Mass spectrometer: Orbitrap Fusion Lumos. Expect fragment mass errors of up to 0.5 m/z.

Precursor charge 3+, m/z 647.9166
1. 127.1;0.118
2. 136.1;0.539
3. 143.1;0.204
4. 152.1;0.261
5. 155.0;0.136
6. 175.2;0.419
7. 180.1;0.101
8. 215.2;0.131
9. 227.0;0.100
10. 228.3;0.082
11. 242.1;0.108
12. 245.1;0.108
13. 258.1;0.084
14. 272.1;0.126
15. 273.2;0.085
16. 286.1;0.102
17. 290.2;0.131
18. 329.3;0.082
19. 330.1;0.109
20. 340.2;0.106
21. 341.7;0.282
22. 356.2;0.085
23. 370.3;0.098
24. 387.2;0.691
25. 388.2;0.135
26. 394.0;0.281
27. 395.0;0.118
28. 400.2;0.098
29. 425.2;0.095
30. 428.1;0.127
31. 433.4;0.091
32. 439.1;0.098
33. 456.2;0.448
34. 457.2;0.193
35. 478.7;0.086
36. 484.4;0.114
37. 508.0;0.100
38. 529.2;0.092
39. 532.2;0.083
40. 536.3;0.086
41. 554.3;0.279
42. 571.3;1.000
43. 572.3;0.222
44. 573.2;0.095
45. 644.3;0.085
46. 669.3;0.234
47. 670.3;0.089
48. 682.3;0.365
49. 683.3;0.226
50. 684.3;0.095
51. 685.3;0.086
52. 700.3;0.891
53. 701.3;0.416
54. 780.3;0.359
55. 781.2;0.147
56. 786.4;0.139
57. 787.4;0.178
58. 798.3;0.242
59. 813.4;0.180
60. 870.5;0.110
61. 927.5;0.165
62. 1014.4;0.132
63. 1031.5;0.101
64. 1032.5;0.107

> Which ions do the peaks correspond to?
127.1  a2
175.2  y1
242.1  b3
290.2  y2
329.3  b4
370.3  y3-NH3
387.2  y3
388.2  y3 13C
456.2  y4-H3PO4 or y7++
536.3  y4-H2O
554.3  y4
571.3  y5-H3PO4
572.3  y5-H3PO4 13C
669.3  y5
670.3  y5 13C
700.3  y6-H3PO4
780.3  y6-H2O
798.3  y6
813.4  y7-H3PO4
870.5  y8-H3PO4
927.5  y9-H3PO4
1031.5  b11

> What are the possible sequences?
GPSSQEDESGGLEDS(ph)PDR
Probability: 99%

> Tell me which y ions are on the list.
y1, y2, y3, y4, y5 and y6.

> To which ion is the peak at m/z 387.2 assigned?
The peak at m/z 387.2 belongs to y3, i.e. the last 3 residues (PDR), charge 1+.

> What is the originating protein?
Band 4.1-like protein 1 (Epb41l1, Q9Z2H5), residues 663 to 680.

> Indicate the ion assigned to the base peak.
m/z 571.3 represents y5-H3PO4, namely the last 5 residues (DSPDR), charge 1+ after loss of phosphoric acid.